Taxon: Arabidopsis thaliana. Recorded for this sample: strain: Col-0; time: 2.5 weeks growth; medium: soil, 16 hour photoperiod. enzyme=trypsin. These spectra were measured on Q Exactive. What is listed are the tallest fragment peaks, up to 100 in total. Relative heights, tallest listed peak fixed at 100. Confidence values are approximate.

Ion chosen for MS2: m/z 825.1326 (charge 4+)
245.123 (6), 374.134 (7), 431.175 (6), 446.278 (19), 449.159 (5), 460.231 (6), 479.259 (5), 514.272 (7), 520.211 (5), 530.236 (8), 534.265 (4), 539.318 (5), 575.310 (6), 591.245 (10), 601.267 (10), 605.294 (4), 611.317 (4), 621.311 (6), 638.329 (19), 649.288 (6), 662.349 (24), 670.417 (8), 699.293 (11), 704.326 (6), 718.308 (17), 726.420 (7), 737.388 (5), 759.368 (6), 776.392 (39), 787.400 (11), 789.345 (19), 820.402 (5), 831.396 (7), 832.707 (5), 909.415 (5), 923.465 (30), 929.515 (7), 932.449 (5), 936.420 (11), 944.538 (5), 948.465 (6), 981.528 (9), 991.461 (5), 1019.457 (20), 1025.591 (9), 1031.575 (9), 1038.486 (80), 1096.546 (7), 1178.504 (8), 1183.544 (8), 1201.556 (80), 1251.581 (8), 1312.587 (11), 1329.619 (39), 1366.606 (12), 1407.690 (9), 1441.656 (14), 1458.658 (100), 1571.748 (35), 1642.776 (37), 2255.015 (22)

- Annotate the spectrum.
  - 446.278: y4
- 575.310: y5 +E
- 662.349: y6 +S
- 776.392: y7 +N
- 923.465: y8 +F
- 1038.486: y9 +D
- 1201.556: y10 +Y
- 1329.619: y11 +Q
- 1458.658: y12 +E
- 1571.748: y13 +I
- 1642.776: y14 +A
- 718.308: b7
- 789.345: b8 +A
- 936.420: b9 +F
- 1251.581: b12 +TVD
- 1366.606: b13 +D
- 759.368: y7-NH3
- 1183.544: y10-H2O
- 1312.587: y11-NH3
- 1441.656: y12-NH3
- 1019.457: b10-H2O
- 601.267: internal PM(+15.99)EGVA

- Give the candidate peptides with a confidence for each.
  {"TSPM(+15.99)EGVAFTVDDFAAAIEQYDFNSEIGTR": "confident, 99%"}